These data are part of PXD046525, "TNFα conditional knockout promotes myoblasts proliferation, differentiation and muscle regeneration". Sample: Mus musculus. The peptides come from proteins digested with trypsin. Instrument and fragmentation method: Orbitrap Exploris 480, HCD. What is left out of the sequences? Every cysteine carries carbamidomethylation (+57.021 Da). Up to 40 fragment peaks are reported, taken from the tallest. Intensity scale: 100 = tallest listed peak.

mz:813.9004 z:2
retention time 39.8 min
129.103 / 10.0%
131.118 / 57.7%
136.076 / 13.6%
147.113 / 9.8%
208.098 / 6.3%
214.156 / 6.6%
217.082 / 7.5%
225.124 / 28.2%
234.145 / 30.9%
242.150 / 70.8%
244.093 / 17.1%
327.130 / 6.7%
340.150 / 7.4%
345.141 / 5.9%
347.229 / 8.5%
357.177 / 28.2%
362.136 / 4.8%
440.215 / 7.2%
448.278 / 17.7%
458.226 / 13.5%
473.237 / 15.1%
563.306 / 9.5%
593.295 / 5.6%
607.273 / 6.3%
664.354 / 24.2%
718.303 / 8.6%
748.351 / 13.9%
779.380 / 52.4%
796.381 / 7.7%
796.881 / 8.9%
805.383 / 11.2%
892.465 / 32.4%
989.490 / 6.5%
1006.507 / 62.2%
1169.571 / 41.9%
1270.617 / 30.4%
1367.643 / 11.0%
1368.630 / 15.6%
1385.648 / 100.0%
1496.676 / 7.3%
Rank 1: LQDTYNLDTN(+0.98)TISK
ID confidence: 99%
Formula: C69H111N17O28
Explained intensity: 86%
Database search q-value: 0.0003
Protein's organism: Mus musculus
Precursor neutral mass: 1625.786 Da
Order taken from the database: L1-Q2
Peak annotations: 129.103 = y1-H2O; 136.076 = imm(Y); 147.113 = y1; 214.156 = a2; 217.082 = internal DT; 225.124 = b2-NH3; 234.145 = y2; 242.150 = b2; 244.093 = internal QD; 327.130 = internal QDT-H2O; 340.150 = b3-NH3; 345.141 = internal QDT; 347.229 = y3; 357.177 = b3; 440.215 = b4-H2O; 448.278 = y4; 458.226 = b4; 563.306 = y5; 664.354 = y6; 718.303 = b6-NH3; 748.351 = y13-H2O++; 779.380 = y7; 805.383 = p-NH3++; 892.465 = y8; 989.490 = y9-NH3; 1006.507 = y9; 1169.571 = y10; 1270.617 = y11; 1367.643 = y12-H2O; 1368.630 = y12-NH3; 1385.648 = y12; 1496.676 = y13-NH3